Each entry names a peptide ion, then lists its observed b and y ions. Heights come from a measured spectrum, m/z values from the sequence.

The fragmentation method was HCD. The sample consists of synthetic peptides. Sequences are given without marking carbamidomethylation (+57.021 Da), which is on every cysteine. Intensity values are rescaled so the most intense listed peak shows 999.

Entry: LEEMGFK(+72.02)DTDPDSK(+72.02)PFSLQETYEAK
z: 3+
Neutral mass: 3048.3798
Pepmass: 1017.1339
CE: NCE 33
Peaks
147.1128;99[y1+] 218.1499;139[y2+] 243.1339;158[b2+] 347.1925;79[y3+] 372.1765;114[b3+]
510.2558;78[y4+] 611.3035;145[y5+] 656.8246;161[y11++] 707.3069;101[b6+] 740.3461;128[y6+]
868.4047;132[y7+] 907.4230;112[b7+] 981.4888;128[y8+] 1068.5208;339[y9+] 1238.5245;162[b10+]
1312.6420;999[y11+]

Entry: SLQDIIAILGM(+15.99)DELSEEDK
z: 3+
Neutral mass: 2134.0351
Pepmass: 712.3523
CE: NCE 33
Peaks
147.1128;250[y1+] 201.1234;610[b2+] 262.1397;442[y2+] 329.1819;363[b3+] 391.1823;226[y3+]
444.2089;612[b4+] 520.2249;150[y4+] 556.2266;121[y9++] 557.2930;379[b5+] 607.2570;994[y5+]
641.2794;102[y11++] 670.3770;243[b6+] 720.3410;602[y6+] 741.4141;444[b7+] 849.3836;378[y7+]
854.4982;61[b8+] 964.4106;729[y8+] 1111.4459;151[y9+] 1168.4674;999[y10+] 1281.5515;342[y11+]
1394.6355;101[y12+] 1465.6726;80[y13+]

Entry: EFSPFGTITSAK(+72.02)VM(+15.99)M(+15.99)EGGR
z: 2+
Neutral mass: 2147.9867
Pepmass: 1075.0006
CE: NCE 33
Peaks
175.1190;152[y1+] 232.1404;74[y2+] 277.1183;191[b2+] 289.1619;401[y3+] 364.1503;111[b3+]
418.2045;221[y4+] 461.2031;40[b4+] 565.2399;191[y5+] 608.2715;37[b5+] 635.7919;26[y11++]
665.2930;29[b6+] 712.2753;382[y6+] 766.3406;72[b7+] 811.3437;384[y7+] 879.4247;37[b8+]
893.4291;224[y16++] 936.9451;28[y17++] 1011.4598;347[y8+] 1067.5044;32[b10+] 1082.4969;325[y9+]
1169.5289;573[y10+] 1270.5765;999[y11+] 1383.6606;351[y12+] 1484.7084;151[y13+] 1541.7299;259[y14+]
1688.7982;84[y15+] 1785.8510;42[y16+]

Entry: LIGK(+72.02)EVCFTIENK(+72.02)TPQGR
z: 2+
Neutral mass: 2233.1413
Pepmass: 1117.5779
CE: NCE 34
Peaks
175.1190;129[y1+] 227.1754;124[b2+] 232.1404;134[y2+] 360.1990;47[y3+] 457.2518;999[y4+]
484.3130;112[b4+] 558.2994;361[y5+] 613.3555;118[b5+] 712.4240;65[b6+] 758.4155;129[y6+]
872.4584;383[y7+] 1001.5010;525[y8+] 1114.5851;359[y9+] 1215.6328;592[y10+] 1362.7012;507[y11+]

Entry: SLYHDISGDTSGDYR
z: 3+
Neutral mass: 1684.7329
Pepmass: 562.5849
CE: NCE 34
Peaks
175.1190;162[y1+] 201.1234;123[b2+] 299.1350;27[y5++] 308.6399;14[b5++] 338.1823;999[y2+]
408.6980;8[b7++] 453.2092;103[y3+] 494.7222;11[b9++] 501.2456;106[b4+] 510.2307;365[y4+]
545.2460;14[b10++] 597.2627;504[y5+] 616.2725;307[b5+] 617.2728;90[b12++] 661.7840;11[y12++]
698.3104;177[y6+] 729.3566;154[b6+] 743.3157;20[y13++] 813.3373;52[y7+] 816.3887;62[b7+]
870.3588;63[y8+] 873.4101;38[b8+] 957.3908;44[y9+] 988.4371;137[b9+] 1070.4749;16[y10+]
1089.4847;9[b10+] 1185.5018;22[y11+]

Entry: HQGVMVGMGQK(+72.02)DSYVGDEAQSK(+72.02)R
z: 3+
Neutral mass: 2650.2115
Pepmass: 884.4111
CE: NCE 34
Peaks
175.1190;91[y1+] 266.1248;94[b2+] 323.1462;31[b3+] 355.1761;6[b7++] 375.2350;45[y2+]
422.2146;122[b4+] 462.2671;145[y3+] 513.2364;11[b10++] 531.2647;20[y9++] 553.2551;115[b5+]
590.3256;104[y4+] 613.2944;71[b11++] 652.3235;242[b6+] 661.3628;177[y5+] 709.3450;94[b7+]
714.3239;25[b13++] 790.4053;220[y6+] 795.8556;6[b14++] 840.3855;147[b8+] 897.4070;52[b9+]
905.4323;143[y7+] 906.4240;47[y15++] 962.4537;999[y8+] 1025.4656;195[b10+] 1061.5222;430[y9+]
1224.5854;121[y10+] 1225.5817;114[b11+] 1311.6176;115[y11+] 1340.6085;41[b12+] 1426.6445;139[y12+]
1427.6406;122[b13+] 1590.7040;26[b14+] 1626.7606;31[y13+] 1689.7723;9[b15+] 1811.8406;7[y15+]

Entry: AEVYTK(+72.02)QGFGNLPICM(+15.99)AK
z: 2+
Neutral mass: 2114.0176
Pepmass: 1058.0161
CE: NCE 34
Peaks
147.1128;193[y1+] 201.0870;999[b2+] 218.1499;417[y2+] 300.1554;763[b3+] 365.1853;238[y3+]
463.2187;135[b4+] 957.9763;117[y16++] 1223.5912;169[y11+]

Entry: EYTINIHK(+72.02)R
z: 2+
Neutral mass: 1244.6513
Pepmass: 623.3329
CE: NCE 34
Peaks
175.1190;291[y1+] 293.1132;171[b2+] 313.1927;26[y4++] 370.2141;91[y5++] 375.2350;211[y2+]
394.1609;132[b3+] 426.7561;83[y6++] 477.2800;95[y7++] 507.2449;13[b4+] 512.2939;553[y3+]
558.8116;41[y8++] 621.2878;19[b5+] 625.3780;313[y4+] 734.3719;13[b6+] 739.4210;999[y5+]
852.5050;404[y6+] 953.5527;509[y7+] 1071.5469;12[b8+] 1116.6160;24[y8+]

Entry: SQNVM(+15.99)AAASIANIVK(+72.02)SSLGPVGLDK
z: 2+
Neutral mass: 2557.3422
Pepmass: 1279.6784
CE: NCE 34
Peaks
147.1128;55[y1+] 216.0979;497[b2+] 262.1397;143[y2+] 330.1408;394[b3+] 375.2238;67[y3+]
429.2092;271[b4+] 432.2453;454[y4+] 531.3137;37[y5+] 576.2446;136[b5+] 628.3665;572[y6+]
647.2817;110[b6+] 685.3879;999[y7+] 718.3188;153[b7+] 789.3560;145[b8+] 798.4720;271[y8+]
876.3880;35[b9+] 885.5040;356[y9+] 972.5360;523[y10+] 989.4720;21[b10+] 1172.6521;476[y11+]
1271.7206;327[y12+] 1287.6361;22[b13+] 1384.8046;83[y13+] 1498.8475;189[y14+] 1569.8846;277[y15+]
1682.9688;124[y16+] 1770.0007;174[y17+] 1841.0378;122[y18+] 1912.0750;51[y19+] 1983.1121;40[y20+]

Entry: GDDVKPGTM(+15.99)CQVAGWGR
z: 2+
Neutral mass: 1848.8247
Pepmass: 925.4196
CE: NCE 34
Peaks
173.0557;61[b2+] 175.1190;131[y1+] 288.0826;999[b3+] 387.1510;86[b4+] 546.2783;100[y5+]

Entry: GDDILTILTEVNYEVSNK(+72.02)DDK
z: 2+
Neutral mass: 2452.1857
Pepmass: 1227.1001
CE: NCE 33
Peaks
288.0826;560[b3+] 377.1667;346[y3+] 401.1667;369[b4+] 577.2828;413[y4+] 691.3257;218[y5+]
778.3577;999[y6+] 877.4261;361[y7+] 1283.5750;384[y10+] 1382.6434;258[y11+] 1612.7336;435[y13+]
1725.8177;346[y14+]